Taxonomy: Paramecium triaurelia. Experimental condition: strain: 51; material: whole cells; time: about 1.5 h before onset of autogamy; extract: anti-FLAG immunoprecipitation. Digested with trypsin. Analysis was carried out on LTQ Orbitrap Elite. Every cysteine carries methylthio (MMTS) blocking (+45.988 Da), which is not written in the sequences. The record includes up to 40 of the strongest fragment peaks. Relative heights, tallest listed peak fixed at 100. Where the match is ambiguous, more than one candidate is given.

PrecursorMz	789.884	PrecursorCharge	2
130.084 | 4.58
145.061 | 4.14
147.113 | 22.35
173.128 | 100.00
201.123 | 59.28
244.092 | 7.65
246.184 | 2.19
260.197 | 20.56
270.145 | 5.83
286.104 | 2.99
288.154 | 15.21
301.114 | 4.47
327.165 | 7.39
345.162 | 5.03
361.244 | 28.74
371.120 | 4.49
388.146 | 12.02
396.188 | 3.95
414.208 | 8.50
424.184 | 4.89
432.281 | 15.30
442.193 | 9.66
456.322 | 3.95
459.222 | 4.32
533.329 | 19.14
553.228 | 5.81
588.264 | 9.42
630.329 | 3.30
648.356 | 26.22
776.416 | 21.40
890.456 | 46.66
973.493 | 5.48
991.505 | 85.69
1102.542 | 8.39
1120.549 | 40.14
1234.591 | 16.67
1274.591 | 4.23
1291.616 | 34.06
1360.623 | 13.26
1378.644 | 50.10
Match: SLSGNETNQDTATLK
Reliability: firm, 99%
Could also be: -
Modifications: none | Molecular formula: C63H107N19O28 | Monoisotopic mass: 1577.7533 Da | Matched intensity: 94% | Cleavages seen: 13 of 14 | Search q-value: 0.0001 | Termini: one end was not made by the enzyme | Stretches of unproven order: S1-L2
Matched peaks: 130.084 (y1-17), 145.061 (int SG), 147.113 (y1), 173.128 (a2), 201.123 (b2), 244.092 (int NE), 260.197 (y2), 270.145 (b3-18), 288.154 (b3), 301.114 (int GNE), 327.165 (b4-18), 361.244 (y3), 388.146 (int SGNE), 432.281 (y4), 442.193 (b5-17), 459.222 (b5), 533.329 (y5), 588.264 (b6), 648.356 (y6), 776.416 (y7), 890.456 (y8), 973.493 (y9-18), 991.505 (y9), 1102.542 (y10-18), 1120.549 (y10), 1234.591 (y11), 1274.591 (y12-17), 1291.616 (y12), 1360.623 (y13-18), 1378.644 (y13)